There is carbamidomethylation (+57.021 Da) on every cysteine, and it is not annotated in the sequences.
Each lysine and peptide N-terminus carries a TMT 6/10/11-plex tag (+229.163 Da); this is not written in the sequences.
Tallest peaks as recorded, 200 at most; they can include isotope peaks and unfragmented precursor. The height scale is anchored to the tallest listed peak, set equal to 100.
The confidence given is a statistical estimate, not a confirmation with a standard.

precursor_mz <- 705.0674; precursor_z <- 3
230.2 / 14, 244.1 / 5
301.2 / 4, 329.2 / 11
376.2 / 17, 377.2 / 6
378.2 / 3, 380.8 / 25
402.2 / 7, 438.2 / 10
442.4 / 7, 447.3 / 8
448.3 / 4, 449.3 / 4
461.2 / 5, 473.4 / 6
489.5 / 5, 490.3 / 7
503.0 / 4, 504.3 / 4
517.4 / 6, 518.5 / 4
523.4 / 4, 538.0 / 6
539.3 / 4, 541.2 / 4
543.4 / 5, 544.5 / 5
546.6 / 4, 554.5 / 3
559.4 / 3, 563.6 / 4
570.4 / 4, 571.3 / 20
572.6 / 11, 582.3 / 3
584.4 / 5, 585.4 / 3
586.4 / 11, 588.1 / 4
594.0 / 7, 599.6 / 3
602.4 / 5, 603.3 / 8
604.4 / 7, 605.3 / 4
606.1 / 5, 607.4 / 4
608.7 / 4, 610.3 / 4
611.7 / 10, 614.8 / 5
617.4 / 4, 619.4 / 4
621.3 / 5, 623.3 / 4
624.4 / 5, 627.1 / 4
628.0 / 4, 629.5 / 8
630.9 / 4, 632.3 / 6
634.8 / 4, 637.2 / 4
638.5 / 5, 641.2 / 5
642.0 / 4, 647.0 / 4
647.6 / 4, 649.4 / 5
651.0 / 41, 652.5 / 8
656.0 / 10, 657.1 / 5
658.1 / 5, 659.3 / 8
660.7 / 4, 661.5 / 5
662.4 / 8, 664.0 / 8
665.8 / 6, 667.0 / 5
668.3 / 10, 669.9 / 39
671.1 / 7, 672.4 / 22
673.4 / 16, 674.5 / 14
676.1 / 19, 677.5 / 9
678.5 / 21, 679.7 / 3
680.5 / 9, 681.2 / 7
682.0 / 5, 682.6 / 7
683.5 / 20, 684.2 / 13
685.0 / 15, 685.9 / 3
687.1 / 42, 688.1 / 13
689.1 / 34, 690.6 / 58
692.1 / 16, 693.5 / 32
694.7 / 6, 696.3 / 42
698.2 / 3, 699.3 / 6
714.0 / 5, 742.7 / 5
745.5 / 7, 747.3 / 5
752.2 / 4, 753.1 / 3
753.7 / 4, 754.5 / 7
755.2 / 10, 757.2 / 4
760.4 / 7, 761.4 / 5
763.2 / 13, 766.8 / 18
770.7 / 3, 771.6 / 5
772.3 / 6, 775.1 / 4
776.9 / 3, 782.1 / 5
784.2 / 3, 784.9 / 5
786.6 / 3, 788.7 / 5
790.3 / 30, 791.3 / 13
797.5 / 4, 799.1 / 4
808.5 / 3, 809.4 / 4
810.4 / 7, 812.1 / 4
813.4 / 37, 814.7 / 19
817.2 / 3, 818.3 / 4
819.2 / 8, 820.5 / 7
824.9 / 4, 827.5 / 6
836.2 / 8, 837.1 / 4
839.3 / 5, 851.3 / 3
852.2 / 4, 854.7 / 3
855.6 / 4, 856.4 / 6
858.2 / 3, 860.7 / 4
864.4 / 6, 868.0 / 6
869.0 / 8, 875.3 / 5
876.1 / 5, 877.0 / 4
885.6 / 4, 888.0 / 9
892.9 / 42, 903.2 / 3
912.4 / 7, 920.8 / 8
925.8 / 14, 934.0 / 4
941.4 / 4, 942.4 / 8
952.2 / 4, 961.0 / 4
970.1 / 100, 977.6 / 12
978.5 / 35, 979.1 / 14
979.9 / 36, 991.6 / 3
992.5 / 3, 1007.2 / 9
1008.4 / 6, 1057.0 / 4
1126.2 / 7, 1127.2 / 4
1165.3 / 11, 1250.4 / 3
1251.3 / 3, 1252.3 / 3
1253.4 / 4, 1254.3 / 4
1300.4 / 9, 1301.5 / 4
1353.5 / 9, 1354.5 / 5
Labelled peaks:
760.4	y4
380.8	y4++
438.2	y5++
651.0	y9++
836.2	y12++
892.9	y13++
329.2	b1
442.4	b2
571.3	b3
813.4	b5
1353.5	b10
677.5	b10++
970.1	b13++
672.4	a4
1354.5	b10 13C
Match: VIEEIPQAEDKLDR
Chance of being right: 0.99
Mods: only the fixed ones; Formula: C87[13C]8H159N21[15N]2O30; Matched intensity: 20%; Bond coverage: 7 of 13; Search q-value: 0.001; From protein: Tumor necrosis factor receptor superfamily member 21 (TNFRSF21, O75509); Organism: Homo sapiens

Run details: In terms of species, the sample is from Homo sapiens. The study tests whether modulating Wnt signalling (WNT3A, WNT4, WNT5A, WNT5B, WNT5A plus WNT5B, or the tankyrase inhibitor G007-LK) helps hiPSC-derived stage 7 insulin-producing cells mature toward adult human islets. Cells from three hiPSC lines at stages S6, S7 day 7, S7 day 14 and Wnt-modulated S7 cells, together with pooled adult human islets, were compared by TMT 11-plex global proteomics. Each LC-MS run is one basic-pH fraction of a multiplexed pool, so each run holds all conditions. For digestion, trypsin was used. MS2 spectra: CID, acquired on Orbitrap Fusion. Fragment masses are of low resolution, good to about 0.5 m/z.